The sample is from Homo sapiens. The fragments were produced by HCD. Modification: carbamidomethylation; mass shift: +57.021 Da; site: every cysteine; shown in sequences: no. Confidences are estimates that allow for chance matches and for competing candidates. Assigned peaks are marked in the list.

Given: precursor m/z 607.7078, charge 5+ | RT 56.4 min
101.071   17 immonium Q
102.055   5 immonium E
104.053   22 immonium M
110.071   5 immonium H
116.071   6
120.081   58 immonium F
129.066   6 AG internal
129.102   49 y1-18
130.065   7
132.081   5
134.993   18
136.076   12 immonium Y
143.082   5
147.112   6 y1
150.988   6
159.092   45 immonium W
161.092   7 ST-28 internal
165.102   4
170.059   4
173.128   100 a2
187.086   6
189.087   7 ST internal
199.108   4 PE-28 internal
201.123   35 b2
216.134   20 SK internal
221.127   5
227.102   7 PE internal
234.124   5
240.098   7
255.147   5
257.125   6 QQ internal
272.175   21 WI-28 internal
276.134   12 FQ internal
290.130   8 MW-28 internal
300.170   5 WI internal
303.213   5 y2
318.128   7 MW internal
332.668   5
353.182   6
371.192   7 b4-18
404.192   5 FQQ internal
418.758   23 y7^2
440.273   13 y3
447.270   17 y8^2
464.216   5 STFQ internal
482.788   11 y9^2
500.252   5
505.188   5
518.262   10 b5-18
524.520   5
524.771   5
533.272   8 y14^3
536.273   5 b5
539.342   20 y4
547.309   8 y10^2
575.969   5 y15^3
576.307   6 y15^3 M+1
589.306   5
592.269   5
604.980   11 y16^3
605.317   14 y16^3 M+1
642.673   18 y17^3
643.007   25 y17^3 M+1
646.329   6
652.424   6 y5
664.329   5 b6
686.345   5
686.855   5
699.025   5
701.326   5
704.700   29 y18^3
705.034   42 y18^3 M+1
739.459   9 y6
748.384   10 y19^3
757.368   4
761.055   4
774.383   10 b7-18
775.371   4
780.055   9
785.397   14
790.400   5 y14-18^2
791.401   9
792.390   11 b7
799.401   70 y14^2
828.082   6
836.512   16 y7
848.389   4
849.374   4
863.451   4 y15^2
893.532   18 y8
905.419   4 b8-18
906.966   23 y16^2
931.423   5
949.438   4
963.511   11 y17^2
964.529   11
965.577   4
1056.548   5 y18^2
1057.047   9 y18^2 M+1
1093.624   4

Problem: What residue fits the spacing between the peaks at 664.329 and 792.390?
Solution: The match is glutamine (Q): gap 128.061, residue mass 128.059.

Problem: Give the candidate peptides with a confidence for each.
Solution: SLSTFQQMWISKPEYDEAGPSIVHRK (confidence 0.99)

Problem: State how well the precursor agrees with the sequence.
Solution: Calculation gives m/z 607.7076, hence an error of +0.3 ppm.

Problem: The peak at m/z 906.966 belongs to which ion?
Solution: m/z 906.966 represents y16^2, namely the last 16 residues (SKPEYDEAGPSIVHRK), charge 2+.